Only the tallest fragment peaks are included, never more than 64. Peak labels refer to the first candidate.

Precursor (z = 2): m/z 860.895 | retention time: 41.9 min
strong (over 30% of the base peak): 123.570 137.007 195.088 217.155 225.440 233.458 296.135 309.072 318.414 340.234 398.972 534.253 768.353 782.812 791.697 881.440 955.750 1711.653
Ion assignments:
  195.088 b2
  296.135 b3
  534.253 y5
  768.353 y7
  881.440 y8
Candidate peptides:
- GHTDSVQDISFDQSGK - probable, 90%
Formula: C71H109N21O29 | Explained intensity: 37% | Bonds covered: 5 of 15 | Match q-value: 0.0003 | Protein match: Lissencephaly-1 homolog (PAFAH1B1, A0A671X8S4) | Location: 148-163 | Protein's organism: Sparus aurata | Residues the ladder does not order: G1-H2, D4-D8, S10-F11, D12-K16

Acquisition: Organism: Sparus aurata. Sample conditions: material: skin mucus; treatment: hypoxia. Digested with trypsin. For these measurements the instrument was Q Exactive.